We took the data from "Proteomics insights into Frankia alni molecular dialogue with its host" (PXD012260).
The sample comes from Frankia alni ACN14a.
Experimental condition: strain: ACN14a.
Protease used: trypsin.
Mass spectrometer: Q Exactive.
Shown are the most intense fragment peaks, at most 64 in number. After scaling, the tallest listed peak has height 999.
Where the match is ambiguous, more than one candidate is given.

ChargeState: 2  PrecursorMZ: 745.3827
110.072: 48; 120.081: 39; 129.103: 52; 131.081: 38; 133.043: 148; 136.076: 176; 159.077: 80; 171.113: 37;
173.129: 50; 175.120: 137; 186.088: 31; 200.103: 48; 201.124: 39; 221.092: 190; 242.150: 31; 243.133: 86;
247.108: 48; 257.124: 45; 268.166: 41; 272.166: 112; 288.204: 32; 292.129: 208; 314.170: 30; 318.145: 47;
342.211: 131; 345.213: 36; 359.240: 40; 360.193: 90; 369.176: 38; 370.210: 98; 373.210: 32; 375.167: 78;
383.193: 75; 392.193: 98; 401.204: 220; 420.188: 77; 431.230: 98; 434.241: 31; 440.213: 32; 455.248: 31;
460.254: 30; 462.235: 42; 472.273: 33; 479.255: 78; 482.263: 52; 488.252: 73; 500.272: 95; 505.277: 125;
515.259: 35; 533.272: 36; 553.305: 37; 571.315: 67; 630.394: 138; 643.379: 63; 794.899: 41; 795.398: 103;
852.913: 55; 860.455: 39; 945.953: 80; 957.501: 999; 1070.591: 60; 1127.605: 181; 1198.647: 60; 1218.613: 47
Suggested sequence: YGAAGLPDDTIQLR
ID confidence: confident, 99%
PTMs: none; Elemental formula: C65H104N18O22; Calculated mass: 1488.7573 Da; Precursor mass error: -4.3 ppm; Explained intensity: 53%; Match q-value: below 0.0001; Source protein: Glutamate synthase, large subunit (gltB, Q0RFY3); Residues: 1300-1313; Species: Frankia alni; Neutral mass: 1488.751 Da
Matched peaks: 957.50 y(8), 292.13 b(3), 221.09 b(2), 1127.61 y(10), 136.08 imm. Y, 630.39 y(5), 175.12 y(1), 505.28 a(6), 392.19 a(5), 479.26 y(8)(2+), 420.19 b(5), 383.19 GLPD internal, 1070.59 y(9), 1198.65 y(11), 200.10 GAA internal, 257.12 GAAG internal, 268.17 GLP internal, 860.46 y(7), 171.11 GL internal, 533.27 b(6), 515.26 b(6)-H2O, 288.20 y(2), 242.15 IQ internal